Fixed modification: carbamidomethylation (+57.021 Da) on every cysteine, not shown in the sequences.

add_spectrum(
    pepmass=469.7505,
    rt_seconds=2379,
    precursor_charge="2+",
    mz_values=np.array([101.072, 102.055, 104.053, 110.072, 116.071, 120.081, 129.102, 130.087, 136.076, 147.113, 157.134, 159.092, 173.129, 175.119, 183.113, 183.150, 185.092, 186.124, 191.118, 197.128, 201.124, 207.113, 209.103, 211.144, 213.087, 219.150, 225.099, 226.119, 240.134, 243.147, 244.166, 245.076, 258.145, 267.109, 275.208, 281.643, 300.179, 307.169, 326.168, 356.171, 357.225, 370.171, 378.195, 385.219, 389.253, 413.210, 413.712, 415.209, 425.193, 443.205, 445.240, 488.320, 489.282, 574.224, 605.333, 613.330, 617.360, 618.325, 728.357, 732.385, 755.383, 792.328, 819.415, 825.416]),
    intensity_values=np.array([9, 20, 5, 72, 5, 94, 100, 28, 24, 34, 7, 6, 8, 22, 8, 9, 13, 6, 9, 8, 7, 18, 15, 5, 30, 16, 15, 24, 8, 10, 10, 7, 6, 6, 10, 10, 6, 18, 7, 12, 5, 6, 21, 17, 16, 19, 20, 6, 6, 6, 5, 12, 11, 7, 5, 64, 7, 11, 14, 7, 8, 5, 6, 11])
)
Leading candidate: LPDPASNPK (prob. 99%)
Modifications: none
Theoretical neutral mass: 937.4869 Da
Precursor error: -0.5 ppm
Backbone bonds with an ion: 6 of 8
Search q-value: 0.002
Neutral mass: 937.486 Da
Termini: one end was not made by the enzyme
Order not shown by the fragments: P4-A5, S6-N7
Peaks accounted for: 129.102 (y1-H2O), 130.087 (y1-NH3), 147.113 (y1), 183.150 (a2), 211.144 (b2), 244.166 (y2), 307.169 (y6 2+), 326.168 (b3), 356.171 (y7-NH3 2+), 370.171 (internal-PASN), 413.210 (y8 2+), 445.240 (y4), 613.330 (y6), 728.357 (y7), 825.416 (y8)

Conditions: The biological material was derived from Dreissena rostriformis bugensis. Conditions of this sample: material: digestive gland. Proteolysis was carried out with trypsin. Run on Q Exactive HF-X.